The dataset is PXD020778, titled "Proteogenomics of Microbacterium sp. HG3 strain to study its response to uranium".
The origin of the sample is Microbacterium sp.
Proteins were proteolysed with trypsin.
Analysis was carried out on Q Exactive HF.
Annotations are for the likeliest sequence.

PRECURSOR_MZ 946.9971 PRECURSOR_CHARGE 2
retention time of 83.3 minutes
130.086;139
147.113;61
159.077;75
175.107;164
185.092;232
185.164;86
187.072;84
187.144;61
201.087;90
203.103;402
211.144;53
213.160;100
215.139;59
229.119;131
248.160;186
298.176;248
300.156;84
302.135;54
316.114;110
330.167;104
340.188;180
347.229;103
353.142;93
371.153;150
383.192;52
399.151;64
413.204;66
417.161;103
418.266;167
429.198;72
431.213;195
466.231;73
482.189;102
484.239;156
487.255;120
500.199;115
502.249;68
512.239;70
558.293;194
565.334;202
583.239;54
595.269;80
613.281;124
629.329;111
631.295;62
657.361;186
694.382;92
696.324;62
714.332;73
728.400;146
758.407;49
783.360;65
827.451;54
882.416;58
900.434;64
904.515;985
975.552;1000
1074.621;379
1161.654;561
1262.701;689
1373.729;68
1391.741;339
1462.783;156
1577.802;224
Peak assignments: 147.113: y1+ | 248.160: y2+ | 347.229: y3+ | 418.266: y4+ | 565.334: y5+ | 694.382: y6+ | 904.515: y8+ | 975.552: y9+ | 1074.621: y10+ | 1161.654: y11+ | 1262.701: y12+ | 1391.741: y13+ | 1462.783: y14+ | 1577.802: y15+ | 203.103: b2+ | 431.213: b4+ | 502.249: b5+ | 631.295: b6+ | 130.086: y1-NH3+ | 1373.729: y13-H2O+ | 185.092: b2-H2O+ | 298.176: b3-H2O+ | 413.204: b4-H2O+ | 484.239: b5-H2O+ | 613.281: b6-H2O+ | 714.332: b7-H2O+ | 900.434: b9-H2O+ | 175.107: a2+ | 159.077: internal DA-CO | 187.072: internal DA | 187.144: internal TI-CO | 201.087: internal AE | 211.144: internal PL | 215.139: internal TI | 229.119: internal ID | 300.156: internal IDA | 302.135: internal AET | 316.114: internal DAE | 330.167: internal TID | 340.188: internal PLE | 417.161: internal DAET | 429.198: internal IDAE | 487.255: internal PLEF | 558.293: internal PLEFA | 657.361: internal PLEFAV
Peptide call: TTIDAETSVAPLEFAVTK, probability 99%
Elemental formula: C84H137N19O30
Theoretical neutral mass: 1891.9779 Da
Precursor mass error: +0.9 ppm
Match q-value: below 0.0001
Measured neutral mass: 1891.980 Da
Order not shown by the fragments: P11-L12